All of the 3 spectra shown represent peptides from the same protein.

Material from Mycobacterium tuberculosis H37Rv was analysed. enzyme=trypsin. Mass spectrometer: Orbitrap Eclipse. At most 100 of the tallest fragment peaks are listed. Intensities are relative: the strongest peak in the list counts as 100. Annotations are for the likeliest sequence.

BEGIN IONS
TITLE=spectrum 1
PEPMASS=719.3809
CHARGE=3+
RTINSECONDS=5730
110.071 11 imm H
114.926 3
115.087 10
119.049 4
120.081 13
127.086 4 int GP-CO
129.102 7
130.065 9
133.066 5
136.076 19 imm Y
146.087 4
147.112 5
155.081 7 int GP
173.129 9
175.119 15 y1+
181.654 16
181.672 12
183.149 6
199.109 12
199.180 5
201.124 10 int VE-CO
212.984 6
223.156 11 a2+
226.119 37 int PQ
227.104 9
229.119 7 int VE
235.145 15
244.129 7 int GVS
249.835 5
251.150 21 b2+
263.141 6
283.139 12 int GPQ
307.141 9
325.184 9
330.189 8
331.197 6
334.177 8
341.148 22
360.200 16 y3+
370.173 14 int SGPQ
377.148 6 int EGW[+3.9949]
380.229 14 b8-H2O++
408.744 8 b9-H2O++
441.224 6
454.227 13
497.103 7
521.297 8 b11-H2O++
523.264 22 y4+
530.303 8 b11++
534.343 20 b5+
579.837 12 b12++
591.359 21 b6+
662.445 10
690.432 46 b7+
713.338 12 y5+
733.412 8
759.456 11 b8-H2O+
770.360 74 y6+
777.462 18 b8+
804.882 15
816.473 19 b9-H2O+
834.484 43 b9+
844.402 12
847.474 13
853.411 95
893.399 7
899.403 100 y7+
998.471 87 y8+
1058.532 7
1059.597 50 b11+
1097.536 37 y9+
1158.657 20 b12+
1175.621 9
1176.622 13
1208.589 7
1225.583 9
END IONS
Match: HILGLGVSGPQVVEGW[+3.9949]YGQR
Confidence in the match: probable, 90%

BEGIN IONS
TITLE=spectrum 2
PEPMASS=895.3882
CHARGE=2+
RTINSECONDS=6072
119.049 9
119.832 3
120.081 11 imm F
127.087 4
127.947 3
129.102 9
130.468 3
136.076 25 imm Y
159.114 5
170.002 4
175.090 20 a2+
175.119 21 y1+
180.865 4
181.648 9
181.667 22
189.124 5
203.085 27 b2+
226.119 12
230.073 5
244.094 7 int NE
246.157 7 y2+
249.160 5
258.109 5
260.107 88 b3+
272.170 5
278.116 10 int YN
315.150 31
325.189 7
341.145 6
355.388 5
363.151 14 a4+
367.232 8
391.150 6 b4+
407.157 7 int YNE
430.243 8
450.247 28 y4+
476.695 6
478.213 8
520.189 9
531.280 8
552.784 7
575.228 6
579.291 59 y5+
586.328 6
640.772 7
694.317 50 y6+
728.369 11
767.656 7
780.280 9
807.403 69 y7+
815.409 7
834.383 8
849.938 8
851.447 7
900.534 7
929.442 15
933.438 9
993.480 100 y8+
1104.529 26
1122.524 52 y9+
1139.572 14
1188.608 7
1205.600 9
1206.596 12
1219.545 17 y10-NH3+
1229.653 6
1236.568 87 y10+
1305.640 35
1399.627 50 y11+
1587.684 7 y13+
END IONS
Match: MAGMYNEWLDEGFAR
Confidence in the match: confident, 99%

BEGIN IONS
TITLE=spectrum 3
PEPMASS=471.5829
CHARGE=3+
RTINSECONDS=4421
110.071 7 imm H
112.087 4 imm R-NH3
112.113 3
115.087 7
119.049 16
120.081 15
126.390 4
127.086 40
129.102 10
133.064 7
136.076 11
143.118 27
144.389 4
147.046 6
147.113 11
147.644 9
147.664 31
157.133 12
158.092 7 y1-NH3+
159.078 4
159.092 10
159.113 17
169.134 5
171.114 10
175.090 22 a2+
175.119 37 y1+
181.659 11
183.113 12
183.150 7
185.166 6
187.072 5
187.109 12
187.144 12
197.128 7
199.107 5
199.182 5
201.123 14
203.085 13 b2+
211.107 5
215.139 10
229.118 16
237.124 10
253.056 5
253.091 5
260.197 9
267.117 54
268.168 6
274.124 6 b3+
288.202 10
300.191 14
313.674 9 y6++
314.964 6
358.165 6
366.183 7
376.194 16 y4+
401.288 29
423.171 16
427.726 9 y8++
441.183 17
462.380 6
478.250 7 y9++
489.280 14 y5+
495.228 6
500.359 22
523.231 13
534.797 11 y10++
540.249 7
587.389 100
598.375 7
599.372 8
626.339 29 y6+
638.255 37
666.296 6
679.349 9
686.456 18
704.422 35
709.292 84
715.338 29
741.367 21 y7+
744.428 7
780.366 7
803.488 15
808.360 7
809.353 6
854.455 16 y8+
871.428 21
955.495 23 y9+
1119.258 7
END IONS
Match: AMAALTLDHLSGGR
Confidence in the match: confident, 99%

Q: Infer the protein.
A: Putative coenzyme F420-dependent oxidoreductase Rv3520c (Rv3520c, O53565).

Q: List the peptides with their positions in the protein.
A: AMAALTLDHLSGGR (79-92), HILGLGVSGPQVVEGWYGQR (93-112), MAGMYNEWLDEGFAR (202-216).

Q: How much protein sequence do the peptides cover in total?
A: Covered: 49 of 347 residues = 14%.